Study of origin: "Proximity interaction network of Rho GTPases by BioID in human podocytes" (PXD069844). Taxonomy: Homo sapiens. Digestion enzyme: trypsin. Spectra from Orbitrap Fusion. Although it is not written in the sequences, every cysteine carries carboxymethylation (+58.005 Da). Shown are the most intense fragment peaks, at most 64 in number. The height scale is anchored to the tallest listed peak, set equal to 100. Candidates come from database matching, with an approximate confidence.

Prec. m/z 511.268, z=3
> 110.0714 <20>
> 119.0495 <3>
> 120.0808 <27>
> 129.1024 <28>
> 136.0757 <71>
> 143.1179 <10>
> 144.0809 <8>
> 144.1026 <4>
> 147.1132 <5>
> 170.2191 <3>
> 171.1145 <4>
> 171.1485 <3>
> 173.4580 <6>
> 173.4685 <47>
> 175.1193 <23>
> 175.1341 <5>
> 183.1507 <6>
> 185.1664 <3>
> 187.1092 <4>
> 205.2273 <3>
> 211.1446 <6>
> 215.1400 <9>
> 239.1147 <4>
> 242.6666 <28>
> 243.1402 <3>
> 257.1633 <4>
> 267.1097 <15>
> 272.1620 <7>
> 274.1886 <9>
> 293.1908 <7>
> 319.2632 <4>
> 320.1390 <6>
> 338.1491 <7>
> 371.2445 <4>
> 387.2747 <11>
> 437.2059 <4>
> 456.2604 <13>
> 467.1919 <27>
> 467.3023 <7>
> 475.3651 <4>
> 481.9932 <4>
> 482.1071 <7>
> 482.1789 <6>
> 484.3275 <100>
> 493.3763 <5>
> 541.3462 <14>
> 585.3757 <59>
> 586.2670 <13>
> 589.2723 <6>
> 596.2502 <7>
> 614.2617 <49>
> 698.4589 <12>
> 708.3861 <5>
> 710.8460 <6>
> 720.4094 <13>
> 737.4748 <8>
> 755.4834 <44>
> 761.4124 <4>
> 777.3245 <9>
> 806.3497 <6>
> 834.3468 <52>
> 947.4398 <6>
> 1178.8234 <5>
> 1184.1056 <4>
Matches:
1. HEAEFYGITPLVR (confidence 0.99)
PTMs: none | Chemical formula: C71H106N18O20 | Bonds covered: 11 of 12 | From protein: BTB/POZ domain-containing protein KCTD3 (KCTD3, Q9Y597) | Residues: 95-107 | Order taken from the database: H1-E2
Fragment assignments: y1 +R (175.1193) | y2 +V (274.1886) | y3 +L (387.2747) | y4 +P (484.3275) | y4^2+ (242.6666) | y5 +T (585.3757) | y5^2+ (293.1908) | y6 +I (698.4589) | y7 +G (755.4834) | b2 +HE (267.1097) | b3 +A (338.1491) | b4 +E (467.1919) | b5 +F (614.2617) | b6 +Y (777.3245) | b7 +G (834.3468) | b8 +I (947.4398) | y2-17 (257.1633) | y4-17 (467.3023) | y7-18 (737.4748) | b3-18 (320.1390) | b5-18 (596.2502) | a2 (239.1147) | a5 (586.2670) | a7 (806.3497) | internal-GI-28 (143.1179) | internal-GI (171.1145) | internal-PL-28 (183.1507) | internal-PL (211.1446) | internal-IT (215.1400) | internal-GIT (272.1620) | Imm-H (110.0714) | Imm-F (120.0808) | Imm-Y (136.0757)